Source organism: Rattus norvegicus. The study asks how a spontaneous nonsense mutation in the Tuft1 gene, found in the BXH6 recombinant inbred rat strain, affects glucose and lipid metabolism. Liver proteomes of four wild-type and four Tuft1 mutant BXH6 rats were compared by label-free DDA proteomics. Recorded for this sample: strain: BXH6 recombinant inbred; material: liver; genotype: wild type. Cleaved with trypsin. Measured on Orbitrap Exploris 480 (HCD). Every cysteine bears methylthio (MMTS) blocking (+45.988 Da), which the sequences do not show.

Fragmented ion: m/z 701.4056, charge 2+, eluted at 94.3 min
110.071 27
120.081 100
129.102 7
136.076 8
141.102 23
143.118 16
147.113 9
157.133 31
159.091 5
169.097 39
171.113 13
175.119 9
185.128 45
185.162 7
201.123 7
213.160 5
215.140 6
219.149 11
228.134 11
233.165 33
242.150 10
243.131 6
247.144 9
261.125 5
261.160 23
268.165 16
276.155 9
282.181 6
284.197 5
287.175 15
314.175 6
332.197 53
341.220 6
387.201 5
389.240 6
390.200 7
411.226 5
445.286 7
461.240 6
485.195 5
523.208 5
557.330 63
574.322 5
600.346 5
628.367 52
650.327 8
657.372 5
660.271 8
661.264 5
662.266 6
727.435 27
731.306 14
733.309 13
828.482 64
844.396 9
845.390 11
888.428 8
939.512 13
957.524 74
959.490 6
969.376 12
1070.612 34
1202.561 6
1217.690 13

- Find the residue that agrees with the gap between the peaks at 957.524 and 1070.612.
  The distance between the peaks is 113.088, which fits the residue mass of leucine or isoleucine (L/I), 113.084.

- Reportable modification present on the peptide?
  No.

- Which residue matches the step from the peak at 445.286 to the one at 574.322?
  Delta = 129.036; match: glutamate (E) (residue mass 129.043).

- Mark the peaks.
  147.11,y1 +K
276.16,y2 +E
389.24,y3 +I
557.33,y5 +PA
628.37,y6 +A
727.44,y7 +V
828.48,y8 +T
957.52,y9 +E
1070.61,y10 +L
185.13,b2 +AL
332.20,b3 +F
445.29,b4 +L
574.32,b5 +E
129.10,y1-H2O
939.51,y9-H2O
157.13,a2
141.10,AP-CO internal
143.12,VA-CO internal
169.10,AP internal
171.11,VA internal
201.12,TV internal
233.17,LF-CO internal
261.16,LF internal
268.17,VAP internal
282.18,PAI internal
390.20,FLE internal
411.23,PAIE internal
120.08,F immonium

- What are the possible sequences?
    ALFLETVAPAIEK | 99%